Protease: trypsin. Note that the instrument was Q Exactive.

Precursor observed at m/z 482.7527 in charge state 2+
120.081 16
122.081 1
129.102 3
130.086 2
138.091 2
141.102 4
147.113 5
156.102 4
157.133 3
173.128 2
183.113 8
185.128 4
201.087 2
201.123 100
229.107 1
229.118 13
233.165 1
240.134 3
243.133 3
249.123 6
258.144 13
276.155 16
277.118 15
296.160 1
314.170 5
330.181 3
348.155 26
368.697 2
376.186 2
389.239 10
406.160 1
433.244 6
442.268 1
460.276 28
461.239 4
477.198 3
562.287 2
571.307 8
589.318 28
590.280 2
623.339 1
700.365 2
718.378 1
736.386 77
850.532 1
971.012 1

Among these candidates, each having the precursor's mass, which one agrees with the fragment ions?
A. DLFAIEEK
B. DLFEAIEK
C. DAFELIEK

Best fit: B
The number of matched b and y ions is 7 for A, 9 for B and 3 for C.

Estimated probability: 99%
Peak labels:
120.081: imm. F
129.102: y1-H2O
130.086: y1-NH3
147.113: y1
157.133: internal-AI-CO
185.128: internal-AI
201.087: internal-EA
201.123: a2
229.118: b2
243.133: internal-IE
249.123: internal-FE-CO
258.144: y2-H2O
276.155: y2
277.118: internal-FE
296.160: internal-EAI-H2O
314.170: internal-EAI
348.155: internal-FEA
368.697: y6 2+
376.186: b3
389.239: y3
442.268: y4-H2O
460.276: y4
461.239: internal-LFEA
571.307: y5-H2O
589.318: y5
718.378: y6-H2O
736.386: y6